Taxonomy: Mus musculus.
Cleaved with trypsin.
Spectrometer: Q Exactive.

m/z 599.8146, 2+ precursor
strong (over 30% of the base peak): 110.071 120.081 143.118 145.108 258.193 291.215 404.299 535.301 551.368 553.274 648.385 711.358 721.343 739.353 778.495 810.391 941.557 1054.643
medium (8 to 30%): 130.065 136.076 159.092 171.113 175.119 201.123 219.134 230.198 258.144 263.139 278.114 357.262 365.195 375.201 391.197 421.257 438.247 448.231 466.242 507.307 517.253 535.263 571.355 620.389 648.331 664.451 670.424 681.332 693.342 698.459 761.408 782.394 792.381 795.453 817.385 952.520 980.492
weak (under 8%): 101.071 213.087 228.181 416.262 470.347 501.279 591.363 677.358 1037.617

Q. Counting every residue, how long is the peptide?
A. It has 10 residues.

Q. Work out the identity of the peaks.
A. 219.134: y2 | 365.195: b2 | 466.242: b3 | 553.274: b4 | 739.353: b5 | 810.391: b6 | 980.492: b8 | 201.123: y2-H2O | 258.144: y3-H2O | 448.231: b3-H2O | 535.263: b4-H2O | 721.343: b5-H2O | 792.381: b6-H2O | 438.247: a3 | 711.358: a5 | 782.394: a6 | 136.076: imm(Y) | 159.092: imm(W) | 145.108: cleaved tag

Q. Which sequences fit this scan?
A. [iTRAQ4plex]-GYTSWAIGLS
Match confidence: 99%